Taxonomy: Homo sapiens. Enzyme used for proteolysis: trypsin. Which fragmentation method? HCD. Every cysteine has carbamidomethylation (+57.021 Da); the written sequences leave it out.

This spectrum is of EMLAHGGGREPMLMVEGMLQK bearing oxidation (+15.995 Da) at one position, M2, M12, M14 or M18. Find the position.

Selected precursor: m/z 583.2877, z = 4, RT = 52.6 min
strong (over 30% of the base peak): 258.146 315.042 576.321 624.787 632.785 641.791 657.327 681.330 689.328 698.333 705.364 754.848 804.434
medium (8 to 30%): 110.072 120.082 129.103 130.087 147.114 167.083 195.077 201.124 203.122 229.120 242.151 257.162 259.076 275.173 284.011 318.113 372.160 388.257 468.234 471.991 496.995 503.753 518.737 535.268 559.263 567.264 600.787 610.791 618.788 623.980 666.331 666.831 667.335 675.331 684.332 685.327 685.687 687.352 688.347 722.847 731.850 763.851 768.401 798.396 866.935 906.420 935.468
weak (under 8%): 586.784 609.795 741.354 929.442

Fits M2, not M12: y17+++ at 623.980 and y16++ at 866.935. For b12++ at 641.791, b13++ at 698.333 and y8+ at 935.468, M2 gives a match and placement on M14 gives none. The ion evidence from y5+ at 576.321, y6+ at 705.364 and y7+ at 804.434 matches a modified M2 and not a modification on M18. The site turns out to be M2: EM(+15.99)LAHGGGREPMLMVEGMLQK.

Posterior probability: 99%
Explained peaks: 147.114 -> y1+, 275.173 -> y2+, 388.257 -> y3+, 576.321 -> y5+, 705.364 -> y6+, 804.434 -> y7+, 935.468 -> y8+, 866.935 -> y16++, 623.980 -> y17+++, 641.791 -> b12++, 698.333 -> b13++, 763.851 -> b14++, 906.420 -> b17++, 129.103 -> y1-H2O+, 130.087 -> y1-NH3+, 257.162 -> y2-H2O+, 258.146 -> y2-NH3+, 687.352 -> y6-H2O+, 259.076 -> b2-H2O+, 372.160 -> b3-H2O+, 518.737 -> b10-H2O++, 567.264 -> b11-H2O++, 632.785 -> b12-H2O++, 689.328 -> b13-H2O++, 754.848 -> b14-H2O++, 201.124 -> int. VE-CO, 229.120 -> int. VE, 242.151 -> int. LQ, 318.113 -> int. EGM, 110.072 -> imm(H)